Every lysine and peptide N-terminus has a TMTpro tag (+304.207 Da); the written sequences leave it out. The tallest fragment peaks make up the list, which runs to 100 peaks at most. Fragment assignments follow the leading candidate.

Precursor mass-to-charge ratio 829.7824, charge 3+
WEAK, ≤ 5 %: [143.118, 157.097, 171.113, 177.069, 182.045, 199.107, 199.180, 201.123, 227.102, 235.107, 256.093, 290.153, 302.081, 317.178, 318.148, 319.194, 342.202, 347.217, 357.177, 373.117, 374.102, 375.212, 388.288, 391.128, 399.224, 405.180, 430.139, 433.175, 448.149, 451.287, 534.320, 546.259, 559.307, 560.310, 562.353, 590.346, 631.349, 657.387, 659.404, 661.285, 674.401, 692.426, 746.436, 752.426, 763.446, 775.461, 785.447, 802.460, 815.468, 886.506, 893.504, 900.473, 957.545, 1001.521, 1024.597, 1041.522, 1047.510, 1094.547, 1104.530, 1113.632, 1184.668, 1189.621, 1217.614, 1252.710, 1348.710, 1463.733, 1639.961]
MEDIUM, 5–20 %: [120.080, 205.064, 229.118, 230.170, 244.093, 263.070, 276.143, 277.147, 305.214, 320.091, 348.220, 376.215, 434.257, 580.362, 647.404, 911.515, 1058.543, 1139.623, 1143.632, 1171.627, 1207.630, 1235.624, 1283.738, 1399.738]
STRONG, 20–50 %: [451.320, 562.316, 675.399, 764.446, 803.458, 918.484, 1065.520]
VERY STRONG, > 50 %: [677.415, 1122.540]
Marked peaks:
451.320  y(1)
580.362  y(2)
677.415  y(3)
764.446  y(4)
911.515  y(5)
1024.597  y(6)
1139.623  y(7)
1252.710  y(8)
434.257  b(1)
562.316  b(2)
675.399  b(3)
803.458  b(4)
918.484  b(5)
1065.520  b(6)
1122.540  b(7)
1235.624  b(8)
1348.710  b(9)
1463.733  b(10)
562.353  y(2)-H2O
659.404  y(3)-H2O
746.436  y(4)-H2O
893.504  y(5)-H2O
674.401  y(9)-H2O++
657.387  b(3)-H2O
785.447  b(4)-H2O
900.473  b(5)-H2O
1001.521  b(6)-CH4SO
1047.510  b(6)-H2O
1058.543  b(7)-CH4SO
1104.530  b(7)-H2O
1171.627  b(8)-CH4SO
1217.614  b(8)-H2O
1399.738  b(10)-CH4SO
534.320  a(2)
647.404  a(3)
775.461  a(4)
1094.547  a(7)
1207.630  a(8)
143.118  internal GL-CO
171.113  internal GL
177.069  internal M(ox)G-CO
199.107  internal PE-CO
201.123  internal ID-CO
205.064  internal M(ox)G
227.102  internal PE
229.118  internal ID
235.107  internal FS
244.093  internal QD
263.070  internal DM(ox)
318.148  internal M(ox)GL
320.091  internal DM(ox)G
342.202  internal LID
357.177  internal LQD
391.128  internal QDM(ox)
399.224  internal GLID
433.175  internal DM(ox)GL
448.149  internal QDM(ox)G
120.080  imm. F
305.214  tag ion
Top hit: EQLQDM(ox)GLIDLFSPEK - 0.99
Chemical formula: C98[13C]14H181N21[15N]4O35S; Mass error: +1.2 ppm; Bond coverage: 15 of 15; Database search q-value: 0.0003; Residues the ladder does not order: none

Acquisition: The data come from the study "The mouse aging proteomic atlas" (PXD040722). Source species: Mus musculus. The sample: strain: C57BL/6J; genotype: wild type; mixed in run: ages 6, 15, 24 and 30 months. Protease: trypsin. Note that the instrument was Orbitrap Fusion Lumos.